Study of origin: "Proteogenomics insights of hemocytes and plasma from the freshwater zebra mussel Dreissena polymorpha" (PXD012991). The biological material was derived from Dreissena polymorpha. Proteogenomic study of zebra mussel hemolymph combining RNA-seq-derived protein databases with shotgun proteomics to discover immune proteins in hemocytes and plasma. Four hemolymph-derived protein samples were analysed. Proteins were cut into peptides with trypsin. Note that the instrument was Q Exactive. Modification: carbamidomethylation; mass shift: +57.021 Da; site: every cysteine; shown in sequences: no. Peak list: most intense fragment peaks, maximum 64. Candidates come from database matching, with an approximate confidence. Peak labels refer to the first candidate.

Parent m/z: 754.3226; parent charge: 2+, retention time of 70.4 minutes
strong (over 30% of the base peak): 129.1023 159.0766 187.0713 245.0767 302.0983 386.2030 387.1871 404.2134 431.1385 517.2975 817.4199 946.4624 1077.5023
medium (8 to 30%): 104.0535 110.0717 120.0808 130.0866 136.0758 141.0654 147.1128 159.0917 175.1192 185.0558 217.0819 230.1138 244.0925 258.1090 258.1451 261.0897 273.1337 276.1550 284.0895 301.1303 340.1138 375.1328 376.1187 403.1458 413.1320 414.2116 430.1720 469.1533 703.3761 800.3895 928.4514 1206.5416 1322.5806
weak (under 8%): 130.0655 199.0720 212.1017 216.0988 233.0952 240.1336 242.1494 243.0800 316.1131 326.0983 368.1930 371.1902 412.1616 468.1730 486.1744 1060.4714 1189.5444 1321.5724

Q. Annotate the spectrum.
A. 147.11 is y1+, 276.16 is y2+, 404.21 is y3+, 517.30 is y4+, 703.38 is y5+, 817.42 is y6+, 946.46 is y7+, 1077.50 is y8+, 1206.54 is y9+, 1321.57 is y10+, 187.07 is b2+, 302.10 is b3+, 431.14 is b4+, 129.10 is y1-H2O+, 130.09 is y1-NH3+, 258.15 is y2-H2O+, 386.20 is y3-H2O+, 387.19 is y3-NH3+, 800.39 is y6-NH3+, 928.45 is y7-H2O+, 1060.47 is y8-NH3+, 284.09 is b3-H2O+, 413.13 is b4-H2O+, 159.08 is a2+, 403.15 is a4+, 216.10 is internal EN-CO, 217.08 is internal DE-CO, 230.11 is internal QE-CO, 233.10 is internal EM-CO, 242.15 is internal LQ, 243.08 is internal EM-H2O, 244.09 is internal EN, 245.08 is internal DE, 258.11 is internal QE, 261.09 is internal EM, 273.13 is internal NW-CO, 301.13 is internal NW, 316.11 is internal ADE, 371.19 is internal LQE, 375.13 is internal MEN, 376.12 is internal DEM, 412.16 is internal ENW-H2O, 414.21 is internal NWL, 430.17 is internal ENW, 104.05 is imm. M, 159.09 is imm. W, 1322.58 is y10+ M+1

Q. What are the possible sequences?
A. DADEMENWLQEK
Reliability: 0.99

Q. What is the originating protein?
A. SH3 domain-containing protein (DPMN_194384, A0A9D3XYY4), residues 1210 to 1221 (other genes whose proteins hold it: 2).

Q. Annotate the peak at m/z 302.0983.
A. The ion observed at m/z 302.0983 is b3+. It represents the first 3 residues (DAD), charge 1+.